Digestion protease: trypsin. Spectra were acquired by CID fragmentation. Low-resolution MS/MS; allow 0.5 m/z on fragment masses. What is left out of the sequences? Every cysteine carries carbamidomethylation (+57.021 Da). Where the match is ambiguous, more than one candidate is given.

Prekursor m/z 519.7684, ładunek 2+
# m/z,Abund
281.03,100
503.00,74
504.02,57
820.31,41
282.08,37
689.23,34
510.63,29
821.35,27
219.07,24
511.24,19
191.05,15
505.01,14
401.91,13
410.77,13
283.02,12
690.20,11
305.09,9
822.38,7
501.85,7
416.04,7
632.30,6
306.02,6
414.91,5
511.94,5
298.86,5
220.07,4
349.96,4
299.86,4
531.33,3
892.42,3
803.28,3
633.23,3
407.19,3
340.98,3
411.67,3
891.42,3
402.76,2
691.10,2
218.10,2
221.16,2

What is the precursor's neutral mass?
1037.522 Da, obtained as 2 × (m/z − 1.00728).

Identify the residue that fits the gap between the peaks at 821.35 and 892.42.
Gap of 71.07 observed, consistent with residue mass 71.04 for alanine (A).

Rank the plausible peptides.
{"FAMGTEAIAK": "firm"}

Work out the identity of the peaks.
191.05 (a2), 218.10 (y2), 219.07 (b2), 349.96 (b3), 401.91 (y8-H2O²⁺), 407.19 (b4), 410.77 (y8²⁺), 510.63 (prec-H2O²⁺), 531.33 (y5), 632.30 (y6), 633.23 (y6 M+1), 689.23 (y7), 820.31 (y8), 821.35 (b8), 822.38 (b8 M+1), 891.42 (y9), 892.42 (b9)

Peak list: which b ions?
b2, b3, b4, b8 and b9.

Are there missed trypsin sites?
None.

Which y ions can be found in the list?
y2, y5, y6, y7, y8 and y9.

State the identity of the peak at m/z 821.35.
mz=821.35; ion=b8; description=the first 8 residues (FAMGTEAI), charge 1+